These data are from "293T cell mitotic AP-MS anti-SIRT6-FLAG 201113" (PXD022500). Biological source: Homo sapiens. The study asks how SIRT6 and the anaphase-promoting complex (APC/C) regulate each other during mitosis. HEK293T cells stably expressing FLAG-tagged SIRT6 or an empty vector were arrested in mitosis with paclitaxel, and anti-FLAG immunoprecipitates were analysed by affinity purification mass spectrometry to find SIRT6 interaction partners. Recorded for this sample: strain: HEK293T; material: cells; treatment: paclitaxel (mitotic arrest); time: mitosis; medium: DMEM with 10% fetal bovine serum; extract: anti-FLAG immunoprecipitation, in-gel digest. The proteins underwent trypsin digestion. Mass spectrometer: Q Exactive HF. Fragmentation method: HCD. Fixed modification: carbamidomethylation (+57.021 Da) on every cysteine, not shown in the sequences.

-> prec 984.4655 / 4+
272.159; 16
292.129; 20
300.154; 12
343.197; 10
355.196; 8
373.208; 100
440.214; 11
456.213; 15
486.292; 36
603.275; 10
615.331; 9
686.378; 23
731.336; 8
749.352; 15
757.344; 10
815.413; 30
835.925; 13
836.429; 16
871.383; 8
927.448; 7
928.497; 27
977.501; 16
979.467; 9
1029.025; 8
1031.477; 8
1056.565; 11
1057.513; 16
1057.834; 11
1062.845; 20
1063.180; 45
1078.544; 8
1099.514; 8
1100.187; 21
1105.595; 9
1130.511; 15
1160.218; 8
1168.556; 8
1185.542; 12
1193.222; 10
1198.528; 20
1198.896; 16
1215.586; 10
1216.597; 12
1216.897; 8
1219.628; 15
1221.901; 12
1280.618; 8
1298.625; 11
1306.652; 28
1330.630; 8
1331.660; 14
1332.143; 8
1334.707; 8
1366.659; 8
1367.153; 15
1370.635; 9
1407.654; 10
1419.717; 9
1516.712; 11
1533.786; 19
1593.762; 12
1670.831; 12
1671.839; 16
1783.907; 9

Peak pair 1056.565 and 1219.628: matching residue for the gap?
Taking the difference yields 163.063, in agreement with tyrosine (Y), residue mass 163.063.

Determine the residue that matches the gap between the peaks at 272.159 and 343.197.
For a gap of 71.038, the match is alanine (A), with residue mass 71.037.

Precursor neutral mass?
First m/z − 1.00728, then × 4: 3933.833 Da.

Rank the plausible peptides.
GTIADYQPDDKATENCVCILHNLSYQLEAELPEK
Conf.: 99%

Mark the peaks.
272.159 -> b3; 292.129 -> int YQ; 300.154 -> int IAD; 343.197 -> b4; 355.196 -> y3-H2O; 373.208 -> y3; 440.214 -> b5-H2O; 486.292 -> y4; 603.275 -> b6-H2O; 615.331 -> y5; 686.378 -> y6; 731.336 -> b7-H2O; 749.352 -> b7; 815.413 -> y7; 835.925 -> y14 2+; 836.429 -> y14 2+ 13C; 928.497 -> y8; 1029.025 -> y17 2+; 1056.565 -> y9; 1062.845 -> y27 3+; 1063.180 -> y27 3+ 13C; 1078.544 -> y18 2+; 1215.586 -> y20 2+; 1219.628 -> y10; 1221.901 -> y31 3+; 1306.652 -> y11; 1330.630 -> y22 2+; 1419.717 -> y12; 1533.786 -> y13; 1593.762 -> y27 2+; 1670.831 -> y14; 1671.839 -> y14 13C; 1783.907 -> y15

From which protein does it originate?
Plakophilin-2 (PKP2, Q99959), residues 592 to 625.

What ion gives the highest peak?
The signal at m/z 373.208 corresponds to y3, namely the last 3 residues (PEK), charge 1+.